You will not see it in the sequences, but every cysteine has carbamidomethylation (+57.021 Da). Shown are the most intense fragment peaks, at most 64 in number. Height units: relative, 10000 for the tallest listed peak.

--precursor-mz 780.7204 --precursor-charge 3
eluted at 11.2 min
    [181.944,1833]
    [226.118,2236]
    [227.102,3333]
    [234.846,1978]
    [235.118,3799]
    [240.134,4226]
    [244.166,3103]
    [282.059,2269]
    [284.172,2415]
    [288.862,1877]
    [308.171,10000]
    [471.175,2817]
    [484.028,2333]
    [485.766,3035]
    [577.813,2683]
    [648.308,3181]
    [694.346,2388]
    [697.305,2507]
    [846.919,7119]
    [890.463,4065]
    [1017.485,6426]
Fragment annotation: 308.171 = b3 | 846.919 = y14++ | 890.463 = y7 | 648.308 = b6 | 284.172 = y2 | 694.346 = y5
Top hit: VAHPQDPHHSSEKPVIHCHK
Match confidence: probable, 90%
Modified residues: only the fixed ones | Theoretical neutral mass: 2339.1342 Da | Share of listed intensity explained: 40% | Species: Mus musculus | Observed mass: 2339.139 Da

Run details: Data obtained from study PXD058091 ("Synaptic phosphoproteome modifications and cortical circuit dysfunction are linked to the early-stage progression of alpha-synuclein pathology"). The origin of the sample is Mus musculus. Experimental condition: strain: C57; material: sensorimotor cortex homogenate; treatment: alpha-synuclein preformed fibrils; time: 3 months post-injection; extract: phosphopeptide enrichment (PolyMAC). The protein sample was treated with trypsin for digestion. Spectra from Orbitrap Fusion Lumos, fragmentation method HCD.